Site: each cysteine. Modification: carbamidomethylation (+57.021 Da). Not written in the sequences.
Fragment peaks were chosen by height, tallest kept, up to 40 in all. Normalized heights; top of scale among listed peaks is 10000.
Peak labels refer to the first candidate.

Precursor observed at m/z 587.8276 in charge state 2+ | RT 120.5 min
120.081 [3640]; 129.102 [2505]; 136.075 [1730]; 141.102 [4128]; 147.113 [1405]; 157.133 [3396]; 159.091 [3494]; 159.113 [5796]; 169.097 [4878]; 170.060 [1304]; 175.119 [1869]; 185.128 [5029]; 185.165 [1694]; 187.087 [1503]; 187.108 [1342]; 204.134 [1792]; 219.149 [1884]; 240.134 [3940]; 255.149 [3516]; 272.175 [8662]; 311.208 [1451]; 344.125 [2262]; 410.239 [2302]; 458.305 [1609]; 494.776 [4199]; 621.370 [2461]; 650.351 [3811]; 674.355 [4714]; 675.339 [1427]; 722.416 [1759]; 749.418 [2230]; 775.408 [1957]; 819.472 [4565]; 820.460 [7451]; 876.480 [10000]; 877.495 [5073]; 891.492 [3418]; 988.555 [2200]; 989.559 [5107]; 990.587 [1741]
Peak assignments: 147.113 -> y1 +K; 204.134 -> y2 +G; 650.351 -> y6; 749.418 -> y7 +V; 820.460 -> y8 +A; 891.492 -> y9 +A; 988.555 -> y10 +P; 494.776 -> y10²⁺; 187.108 -> b2 +SV; 129.102 -> y1-H2O; 169.097 -> b2-H2O; 159.113 -> a2; 240.134 -> internal PAA; 120.081 -> imm(F)
Possible identities:
1) SVPAAVFGELGK (99%)
PTMs: none
Molecular formula: C54H87N13O16
Error: +1.1 ppm
Intensity explained: 36%
Neutral mass: 1173.641 Da

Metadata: Proteins were digested with trypsin. Spectra were acquired on Q Exactive.